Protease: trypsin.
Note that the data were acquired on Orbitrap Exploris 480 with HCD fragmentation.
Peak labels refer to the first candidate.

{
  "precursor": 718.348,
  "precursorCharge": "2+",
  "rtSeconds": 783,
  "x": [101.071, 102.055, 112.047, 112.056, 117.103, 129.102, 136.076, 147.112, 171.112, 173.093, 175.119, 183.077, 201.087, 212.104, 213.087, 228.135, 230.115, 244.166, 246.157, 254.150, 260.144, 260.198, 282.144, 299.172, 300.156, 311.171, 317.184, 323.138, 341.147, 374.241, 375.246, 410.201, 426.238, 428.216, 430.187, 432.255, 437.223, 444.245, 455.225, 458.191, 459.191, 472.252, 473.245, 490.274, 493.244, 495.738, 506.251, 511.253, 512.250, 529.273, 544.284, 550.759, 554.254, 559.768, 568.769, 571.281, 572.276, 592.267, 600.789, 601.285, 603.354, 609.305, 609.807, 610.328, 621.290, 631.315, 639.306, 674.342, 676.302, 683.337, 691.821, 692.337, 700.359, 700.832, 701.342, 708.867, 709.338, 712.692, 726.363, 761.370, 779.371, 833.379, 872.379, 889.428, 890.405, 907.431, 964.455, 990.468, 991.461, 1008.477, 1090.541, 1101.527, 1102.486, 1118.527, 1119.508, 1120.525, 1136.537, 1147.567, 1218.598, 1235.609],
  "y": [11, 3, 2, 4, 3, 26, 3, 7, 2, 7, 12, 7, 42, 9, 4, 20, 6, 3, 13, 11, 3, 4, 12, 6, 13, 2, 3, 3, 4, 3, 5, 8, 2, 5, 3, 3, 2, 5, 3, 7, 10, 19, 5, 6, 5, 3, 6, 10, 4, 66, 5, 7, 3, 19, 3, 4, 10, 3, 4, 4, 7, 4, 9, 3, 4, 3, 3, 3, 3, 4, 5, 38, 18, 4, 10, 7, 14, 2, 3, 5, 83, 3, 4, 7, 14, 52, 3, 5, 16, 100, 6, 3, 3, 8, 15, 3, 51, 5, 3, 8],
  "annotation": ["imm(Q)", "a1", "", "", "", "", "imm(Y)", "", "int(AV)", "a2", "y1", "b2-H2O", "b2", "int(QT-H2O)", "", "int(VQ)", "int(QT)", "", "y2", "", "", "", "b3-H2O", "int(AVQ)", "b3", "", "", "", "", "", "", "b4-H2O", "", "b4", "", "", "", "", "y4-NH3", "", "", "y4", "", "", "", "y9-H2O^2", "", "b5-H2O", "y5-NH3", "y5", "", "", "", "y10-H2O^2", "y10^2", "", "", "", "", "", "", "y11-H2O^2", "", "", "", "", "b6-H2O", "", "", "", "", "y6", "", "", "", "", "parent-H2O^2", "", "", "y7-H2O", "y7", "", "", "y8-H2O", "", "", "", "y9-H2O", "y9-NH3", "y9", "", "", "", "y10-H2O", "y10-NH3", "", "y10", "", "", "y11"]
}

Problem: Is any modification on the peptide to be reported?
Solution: Nope.

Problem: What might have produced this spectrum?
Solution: EAVQTQSYGPEAR - 0.99

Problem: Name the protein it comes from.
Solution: 2-oxoglutarate oxidoreductase gamma subunit (korG, Q6LXN4, Methanococcus maripaludis), residues 33 to 45.

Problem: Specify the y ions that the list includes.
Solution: y1, y2, y4, y5, y6, y7, y9, y10 and y11.

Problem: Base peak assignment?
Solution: The ion at m/z 1008.477 is y9, corresponding to the last 9 residues (TQSYGPEAR), charge 1+.